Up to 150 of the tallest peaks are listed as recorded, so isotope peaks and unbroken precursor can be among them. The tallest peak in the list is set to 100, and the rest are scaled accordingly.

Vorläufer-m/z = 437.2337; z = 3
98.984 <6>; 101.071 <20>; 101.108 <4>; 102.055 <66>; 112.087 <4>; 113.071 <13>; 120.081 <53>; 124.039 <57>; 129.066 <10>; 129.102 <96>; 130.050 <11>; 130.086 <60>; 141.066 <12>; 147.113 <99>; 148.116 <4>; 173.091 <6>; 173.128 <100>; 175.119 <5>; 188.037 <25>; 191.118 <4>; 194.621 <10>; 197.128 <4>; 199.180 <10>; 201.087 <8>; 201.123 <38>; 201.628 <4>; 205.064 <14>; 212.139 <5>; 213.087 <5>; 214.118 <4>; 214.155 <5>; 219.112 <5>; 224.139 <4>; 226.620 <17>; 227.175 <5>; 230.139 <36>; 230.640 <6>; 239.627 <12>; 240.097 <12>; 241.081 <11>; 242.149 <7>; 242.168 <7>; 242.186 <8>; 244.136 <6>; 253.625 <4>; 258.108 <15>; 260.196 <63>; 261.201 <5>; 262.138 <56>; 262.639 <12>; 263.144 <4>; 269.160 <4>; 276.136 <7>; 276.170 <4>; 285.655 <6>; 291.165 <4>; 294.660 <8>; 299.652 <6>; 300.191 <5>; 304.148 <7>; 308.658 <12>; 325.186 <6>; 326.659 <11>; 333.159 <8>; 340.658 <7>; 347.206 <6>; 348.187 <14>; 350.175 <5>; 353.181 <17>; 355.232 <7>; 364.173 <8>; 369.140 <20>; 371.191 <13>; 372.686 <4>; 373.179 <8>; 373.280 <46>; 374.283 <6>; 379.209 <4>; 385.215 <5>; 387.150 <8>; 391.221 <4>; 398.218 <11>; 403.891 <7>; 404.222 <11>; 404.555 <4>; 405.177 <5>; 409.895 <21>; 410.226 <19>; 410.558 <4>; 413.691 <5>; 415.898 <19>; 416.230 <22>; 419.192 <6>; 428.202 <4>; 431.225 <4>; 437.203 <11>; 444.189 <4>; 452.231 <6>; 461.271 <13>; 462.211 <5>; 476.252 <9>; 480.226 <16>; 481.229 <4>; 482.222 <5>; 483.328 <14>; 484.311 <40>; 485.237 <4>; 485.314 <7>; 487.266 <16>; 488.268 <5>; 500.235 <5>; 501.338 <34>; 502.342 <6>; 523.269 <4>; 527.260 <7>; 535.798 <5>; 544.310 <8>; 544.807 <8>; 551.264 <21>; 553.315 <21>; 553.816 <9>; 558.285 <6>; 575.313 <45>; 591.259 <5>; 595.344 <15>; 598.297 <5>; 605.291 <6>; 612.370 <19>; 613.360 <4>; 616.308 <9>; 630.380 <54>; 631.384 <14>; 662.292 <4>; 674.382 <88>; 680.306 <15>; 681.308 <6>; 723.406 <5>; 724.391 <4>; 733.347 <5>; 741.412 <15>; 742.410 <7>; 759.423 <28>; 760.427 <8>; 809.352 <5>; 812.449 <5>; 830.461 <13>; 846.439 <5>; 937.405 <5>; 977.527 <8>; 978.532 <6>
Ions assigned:
y1 +K	147.11
y2 +L	260.20
y3 +L	373.28
y4 +Q	501.34
y5 +E	630.38
y6 +E	759.42
y7 +A	830.46
y8 +F	977.53
y9(2+) +K	553.32
b2 +GM[+15.9949]	205.06
b3 +K	333.16
b4 +F	480.23
b5 +A	551.26
b5(2+)	276.14
b6 +E	680.31
b6(2+)	340.66
b7 +E	809.35
b7(2+)	405.18
b8 +Q	937.41
y1-H2O	129.10
y1-NH3	130.09
y2-H2O	242.19
y4-H2O	483.33
y4-NH3	484.31
y5-H2O	612.37
y5-NH3	613.36
y6-H2O	741.41
y7-H2O	812.45
y9-H2O(2+)	544.31
b2-CH4SO	141.07
b3-CH4SO	269.16
b4-CH4SO	416.23
b4-H2O	462.21
b5-CH4SO	487.27
b6-CH4SO	616.31
b6-H2O	662.29
a4	452.23
a5	523.27
p-CH4SO(3+)	415.90
p-H2O(3+)	431.23
internal-KFA	347.21
internal-EQL-H2O	353.18
internal-QLL	355.23
internal-EEQ-H2O	369.14
internal-EQL	371.19
internal-EEQ	387.15
internal-KFAE	476.25
internal-EEQL	500.24
Imm-Q	101.07
Imm-K	101.11
Imm-E	102.06
Imm-F	120.08
y1 isotope	148.12
y2 isotope	261.20
y3 isotope	374.28
b4 isotope	481.23
y4-NH3 isotope	485.31
b5-CH4SO isotope	488.27
y4 isotope	502.34
y9-H2O(2+) isotope	544.81
y9(2+) isotope	553.82
y5 isotope	631.38
b6 isotope	681.31
y6-H2O isotope	742.41
y6 isotope	760.43
y8 isotope	978.53
Peptide: GM[+15.9949]KFAEEQLLK
Certainty: high
PTMs: oxidation on M2 | Chemical formula: C58H96N14O18S | Theoretical neutral mass: 1308.6748 Da | Precursor error: +3.4 ppm | Backbone bonds with an ion: 9 of 10 | From protein: G patch domain-containing protein 4 (GPATCH4, Q5T3I0) | Protein's organism: Homo sapiens | Measured neutral mass: 1308.679 Da

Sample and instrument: Sample source (organism): Homo sapiens. Protein interactome samples (immunoprecipitation and other strategies) from HEK293T cells, digested and analysed by LC-MS/MS on a Q Exactive. Recorded for this sample: strain: HEK293T; material: cells. The digestion used trypsin. Peptide fragmentation: HCD.